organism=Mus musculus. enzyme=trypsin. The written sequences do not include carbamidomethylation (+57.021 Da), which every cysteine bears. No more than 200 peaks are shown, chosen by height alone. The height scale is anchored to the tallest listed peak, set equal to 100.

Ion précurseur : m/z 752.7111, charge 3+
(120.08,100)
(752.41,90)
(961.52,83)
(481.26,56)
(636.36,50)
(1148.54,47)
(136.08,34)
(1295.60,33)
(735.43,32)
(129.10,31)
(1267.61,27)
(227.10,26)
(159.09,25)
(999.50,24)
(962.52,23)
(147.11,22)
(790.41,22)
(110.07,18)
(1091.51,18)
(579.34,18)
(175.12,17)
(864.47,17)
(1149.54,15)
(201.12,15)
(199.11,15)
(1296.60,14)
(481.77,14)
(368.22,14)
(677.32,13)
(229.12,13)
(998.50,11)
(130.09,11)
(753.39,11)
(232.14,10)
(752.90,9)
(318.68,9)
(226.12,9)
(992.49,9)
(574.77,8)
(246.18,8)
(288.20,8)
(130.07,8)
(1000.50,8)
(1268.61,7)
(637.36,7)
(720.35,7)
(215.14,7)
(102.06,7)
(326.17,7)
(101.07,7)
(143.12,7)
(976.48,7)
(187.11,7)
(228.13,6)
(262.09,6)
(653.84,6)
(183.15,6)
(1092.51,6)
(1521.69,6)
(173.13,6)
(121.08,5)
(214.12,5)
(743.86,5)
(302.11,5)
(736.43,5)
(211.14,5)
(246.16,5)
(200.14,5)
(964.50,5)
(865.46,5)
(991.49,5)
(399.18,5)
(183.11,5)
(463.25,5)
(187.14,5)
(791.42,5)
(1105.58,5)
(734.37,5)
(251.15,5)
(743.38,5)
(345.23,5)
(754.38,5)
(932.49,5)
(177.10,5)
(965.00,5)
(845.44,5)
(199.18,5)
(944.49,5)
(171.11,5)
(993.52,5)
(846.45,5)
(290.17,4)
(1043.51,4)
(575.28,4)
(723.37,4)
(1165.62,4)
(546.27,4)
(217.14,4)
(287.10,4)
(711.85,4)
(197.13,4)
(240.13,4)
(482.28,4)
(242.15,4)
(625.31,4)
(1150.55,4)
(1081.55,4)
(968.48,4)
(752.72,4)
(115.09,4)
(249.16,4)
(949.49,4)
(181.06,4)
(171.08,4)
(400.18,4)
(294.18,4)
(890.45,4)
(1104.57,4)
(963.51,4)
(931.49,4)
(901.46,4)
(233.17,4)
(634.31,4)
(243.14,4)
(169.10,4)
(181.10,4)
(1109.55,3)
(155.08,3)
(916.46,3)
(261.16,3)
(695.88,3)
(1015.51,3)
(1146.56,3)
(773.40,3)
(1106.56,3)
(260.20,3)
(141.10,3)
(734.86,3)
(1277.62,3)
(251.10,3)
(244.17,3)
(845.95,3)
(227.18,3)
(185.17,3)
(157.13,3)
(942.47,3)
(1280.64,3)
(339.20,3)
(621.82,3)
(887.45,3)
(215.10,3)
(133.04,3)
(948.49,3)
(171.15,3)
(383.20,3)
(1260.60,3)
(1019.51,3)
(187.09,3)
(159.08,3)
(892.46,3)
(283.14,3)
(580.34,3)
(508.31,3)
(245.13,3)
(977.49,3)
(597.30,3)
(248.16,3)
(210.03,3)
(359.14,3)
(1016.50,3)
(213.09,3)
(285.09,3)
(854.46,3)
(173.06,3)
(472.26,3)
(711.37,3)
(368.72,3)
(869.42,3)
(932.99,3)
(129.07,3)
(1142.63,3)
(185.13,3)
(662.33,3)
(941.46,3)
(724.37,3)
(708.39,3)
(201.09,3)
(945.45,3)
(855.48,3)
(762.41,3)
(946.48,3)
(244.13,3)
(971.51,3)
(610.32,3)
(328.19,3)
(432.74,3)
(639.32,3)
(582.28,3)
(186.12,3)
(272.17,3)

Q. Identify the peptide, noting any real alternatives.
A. YDRLEIWDGFPEVGPHIGR
Estimated confidence: confident

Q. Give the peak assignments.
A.
ion	m/z
immonium E	102.06
immonium H	110.07
immonium F	120.08
immonium F M+1	121.08
immonium Y	136.08
internal IG-CO	143.12
internal GP	155.08
immonium W	159.09
internal IG	171.11
internal DG	173.06
y1	175.12
internal PE-CO	199.11
internal EV-CO	201.12
internal LE-CO	215.14
internal PE	227.10
internal EV	229.12
y2	232.14
internal LE	243.14
internal FP	245.13
a2	251.10
internal HI	251.15
y5(2+)	290.17
internal WD	302.11
y6(2+)	318.68
internal PEV	326.17
y3	345.23
internal WDG	359.14
y7(2+)	368.22
y7(2+) M+1	368.72
y8(2+)	432.74
y9-H2O(2+)	472.26
y9(2+)	481.26
y9(2+) M+1	481.77
y4	482.28
b8(2+)	546.27
b9(2+)	574.77
b9(2+) M+1	575.28
y5	579.34
y5 M+1	580.34
y6	636.36
y6 M+1	637.36
b5	677.32
y7	735.43
y7 M+1	736.43
b6	790.41
y8	864.47
y9-NH3	944.49
a7	948.49
y9	961.52
y9 M+1	962.52
b7	976.48
b7 M+1	977.49
b8	1091.51
b8 M+1	1092.51
b9	1148.54
b9 M+1	1149.54
b9 M+2	1150.55
y11	1165.62
a10	1267.61
a10 M+1	1268.61
y12	1280.64
b10	1295.60
b10 M+1	1296.60
b12	1521.69